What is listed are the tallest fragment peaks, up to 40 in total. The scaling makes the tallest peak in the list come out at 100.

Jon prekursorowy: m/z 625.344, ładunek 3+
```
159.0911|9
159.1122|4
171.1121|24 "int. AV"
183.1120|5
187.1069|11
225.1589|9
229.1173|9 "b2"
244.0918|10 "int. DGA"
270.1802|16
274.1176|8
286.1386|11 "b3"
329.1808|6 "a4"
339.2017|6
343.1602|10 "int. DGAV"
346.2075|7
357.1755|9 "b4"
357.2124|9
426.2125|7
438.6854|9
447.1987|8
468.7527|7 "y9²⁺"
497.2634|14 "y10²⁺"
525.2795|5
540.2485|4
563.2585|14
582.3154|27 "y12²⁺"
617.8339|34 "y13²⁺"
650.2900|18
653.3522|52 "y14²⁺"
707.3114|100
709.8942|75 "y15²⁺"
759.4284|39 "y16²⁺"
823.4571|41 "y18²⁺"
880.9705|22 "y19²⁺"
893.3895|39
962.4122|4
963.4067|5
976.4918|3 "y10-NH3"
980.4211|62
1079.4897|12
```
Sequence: LDGAVLAAGLGPGPGAERPR
Match confidence: firm, 99%
Molecular formula: C81H136N26O25 | Monoisotopic mass: 1873.0170 Da | Explained intensity: 52% | Bond coverage: 10 of 19 | Observed mass: 1873.010 Da | Residues whose order the peaks leave open: G9-L10, P12-R20

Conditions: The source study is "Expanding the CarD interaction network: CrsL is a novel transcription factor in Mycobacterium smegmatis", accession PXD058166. In terms of species, the sample is from Mycolicibacterium smegmatis. Sample conditions: material: cells; genotype: ApeB-FLAG; treatment: anhydrotetracycline induction; dose: 10 ng/mL anhydrotetracycline; time: stationary phase (24 h); medium: Middlebrook 7H9 with 0.2% glycerol and 0.05% Tween 80; extract: anti-FLAG immunoprecipitation eluate. Protein digestion was performed with trypsin. Acquisition: HCD on Orbitrap Fusion Lumos.